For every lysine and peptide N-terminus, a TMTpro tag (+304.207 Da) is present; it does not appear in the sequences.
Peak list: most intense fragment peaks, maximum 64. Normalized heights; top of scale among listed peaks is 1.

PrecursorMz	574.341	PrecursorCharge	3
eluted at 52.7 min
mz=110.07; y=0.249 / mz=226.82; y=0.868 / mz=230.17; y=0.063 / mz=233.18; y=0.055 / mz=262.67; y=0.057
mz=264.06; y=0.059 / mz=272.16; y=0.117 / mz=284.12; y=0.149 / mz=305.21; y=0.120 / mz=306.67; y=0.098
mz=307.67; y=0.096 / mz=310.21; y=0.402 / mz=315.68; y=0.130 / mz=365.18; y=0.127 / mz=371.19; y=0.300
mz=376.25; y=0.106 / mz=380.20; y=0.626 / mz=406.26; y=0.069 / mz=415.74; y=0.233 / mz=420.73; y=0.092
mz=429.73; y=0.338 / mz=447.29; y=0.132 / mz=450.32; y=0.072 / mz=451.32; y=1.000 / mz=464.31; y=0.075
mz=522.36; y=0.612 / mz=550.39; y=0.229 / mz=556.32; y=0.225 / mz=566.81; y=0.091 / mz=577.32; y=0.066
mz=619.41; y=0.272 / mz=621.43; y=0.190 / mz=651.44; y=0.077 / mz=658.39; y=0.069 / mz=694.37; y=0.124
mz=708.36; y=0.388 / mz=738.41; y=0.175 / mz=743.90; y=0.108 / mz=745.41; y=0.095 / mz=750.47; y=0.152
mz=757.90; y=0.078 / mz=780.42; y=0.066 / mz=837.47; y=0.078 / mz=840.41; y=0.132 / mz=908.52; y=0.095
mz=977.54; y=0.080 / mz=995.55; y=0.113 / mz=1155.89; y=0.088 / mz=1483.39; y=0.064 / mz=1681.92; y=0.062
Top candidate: THSEVLEAVK, near certain
Modified residues: only the fixed ones; Chemical formula: C64[13C]14H131N15[15N]4O23; Monoisotopic mass: 1720.0016 Da; Share of listed intensity explained: 40%; Cleavages seen: 9 of 9; Residues whose order the peaks leave open: none
Peak identities: imm. H = 110.07, b2²⁺ = 272.16, tag ion = 305.21, b3-H2O²⁺ = 306.67, b3²⁺ = 315.68, b4-H2O²⁺ = 371.19, b4²⁺ = 380.20, b1 = 406.26, b5-H2O²⁺ = 420.73, b5²⁺ = 429.73, y1 = 451.32, y2 = 550.39, y3 = 621.43, y4 = 750.47

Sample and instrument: Digestion protease: trypsin. Run on Orbitrap Fusion Lumos.